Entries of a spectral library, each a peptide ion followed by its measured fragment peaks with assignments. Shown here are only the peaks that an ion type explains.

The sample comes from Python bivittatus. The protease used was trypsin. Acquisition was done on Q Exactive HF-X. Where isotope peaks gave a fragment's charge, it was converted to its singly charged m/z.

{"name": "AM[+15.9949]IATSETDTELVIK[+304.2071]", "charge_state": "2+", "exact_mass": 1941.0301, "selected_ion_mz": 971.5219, "mz": [219.0798, 268.1656, 304.1686, 305.2144, 332.1638, 403.2016, 451.3200, 504.2489, 564.4042, 663.4724, 776.5563, 905.5994, 1006.6468, 1121.6740, 1222.7224, 1351.7653, 1438.7953, 1539.8425, 1610.8796], "ab": [72, 6, 5, 18, 47, 13, 100, 6, 95, 48, 30, 16, 20, 17, 20, 9, 15, 12, 7], "annotation": ["b(2)", "b(3)-CH4SO", "a(3)", "cleaved tag", "b(3)", "b(4)", "y(1)", "b(5)", "y(2)", "y(3)", "y(4)", "y(5)", "y(6)", "y(7)", "y(8)", "y(9)", "y(10)", "y(11)", "y(12)"]}
P(correct): 0.99

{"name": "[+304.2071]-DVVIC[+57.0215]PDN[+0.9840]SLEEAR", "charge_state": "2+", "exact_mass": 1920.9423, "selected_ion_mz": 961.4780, "mz": [158.0924, 175.1190, 246.1561, 305.2144, 375.1985, 420.2413, 491.3149, 504.2419, 519.3098, 590.3830, 618.3781, 686.3477, 704.3572, 731.4622, 801.3723, 819.3841, 863.4998, 891.4927, 952.9739, 1031.4635, 1103.5717, 1174.4705, 1191.4949, 1218.5983, 1304.5767], "ab": [3, 12, 14, 6, 7, 32, 5, 2, 22, 5, 37, 3, 100, 25, 7, 52, 5, 19, 4, 15, 9, 3, 14, 14, 13], "annotation": ["y(1)-NH3", "y(1)", "y(2)", "cleaved tag", "y(3)", "b(1)", "a(2)", "y(4)", "b(2)", "a(3)", "b(3)", "y(6)-H2O", "y(6)", "b(4)", "y(7)-H2O", "y(7)", "a(5)", "b(5)", "prec-NH3++", "y(9)", "b(7)", "y(10)-NH3", "y(10)", "b(8)", "y(11)"]}
P(correct): 0.99

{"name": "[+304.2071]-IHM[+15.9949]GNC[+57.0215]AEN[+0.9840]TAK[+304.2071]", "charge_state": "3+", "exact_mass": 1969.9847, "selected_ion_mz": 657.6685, "mz": [110.0717, 305.2145, 390.3037, 418.2985, 437.2322, 451.3200, 522.3572, 527.3624, 555.3574, 623.4048, 638.3948, 695.4155, 702.3923, 720.4214, 738.4316, 759.4131, 849.4641, 867.4751, 938.5115, 969.4878, 1005.4893, 1033.4854, 1040.5251, 1104.5222, 1169.5668, 1233.5627, 1284.5955, 1348.5938], "ab": [22, 19, 21, 60, 30, 79, 73, 40, 100, 60, 17, 13, 28, 11, 59, 15, 16, 36, 22, 40, 32, 37, 19, 15, 21, 15, 33, 15], "annotation": ["H immonium", "cleaved tag", "a(1)", "b(1)", "b(5)++", "y(1)", "y(2)", "a(2)", "b(2)", "y(3)", "b(3)-CH4SO", "b(4)-CH4SO", "b(3)", "y(4)-H2O", "y(4)", "b(4)", "y(5)-H2O", "y(5)", "y(6)", "b(6)-CH4SO", "a(6)", "b(6)", "b(7)-CH4SO", "b(7)", "b(8)-CH4SO", "b(8)", "b(9)-CH4SO", "b(9)"]}
P(correct): 0.99